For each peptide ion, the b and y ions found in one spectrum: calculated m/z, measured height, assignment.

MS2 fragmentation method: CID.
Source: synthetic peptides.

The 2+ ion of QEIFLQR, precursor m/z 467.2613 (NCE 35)
175.119=154(y1) 258.108=77(b2) 303.178=768(y2) 338.711=230(y5++) 371.193=77(b3)
416.262=999(y3) 563.330=999(y4) 676.414=307(y5)

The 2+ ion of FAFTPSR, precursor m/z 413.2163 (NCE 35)
219.113=450(b2) 304.164=80(y5++) 359.204=220(y3) 366.181=110(b3) 460.251=240(y4)
467.229=120(b4) 607.320=999(y5) 678.357=60(y6)

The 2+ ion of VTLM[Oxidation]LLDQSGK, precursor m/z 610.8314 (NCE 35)
201.123=60(b2) 204.134=60(y2) 291.166=150(y3) 314.207=20(b3) 324.172=10(y6++)
380.714=20(y7++) 419.225=170(y4) 454.231=70(y8++) 461.243=160(b4) 510.773=999(y9++)
534.252=569(y5) 561.297=150(y10++) 574.327=260(b5) 647.336=410(y6) 687.411=280(b6)
760.420=390(y7) 802.438=140(b7) 907.455=310(y8) 930.496=100(b8) 1017.529=60(b9)
1020.539=230(y9) 1074.550=90(b10) 1121.587=40(y10)

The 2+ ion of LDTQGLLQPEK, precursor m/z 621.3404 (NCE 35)
229.118=63(b2) 276.155=13(y2) 330.166=51(b3) 373.208=999(y3) 456.761=25(y8++)
458.225=63(b4) 501.267=392(y4) 507.285=443(y9++) 515.246=51(b5) 564.798=25(y10++)
614.351=278(y5) 628.330=51(b6) 727.435=114(y6) 741.414=303(b7) 784.456=455(y7)
869.473=645(b8) 912.515=89(y8) 1013.563=114(y9) 1095.568=114(b10) 1128.589=13(y10)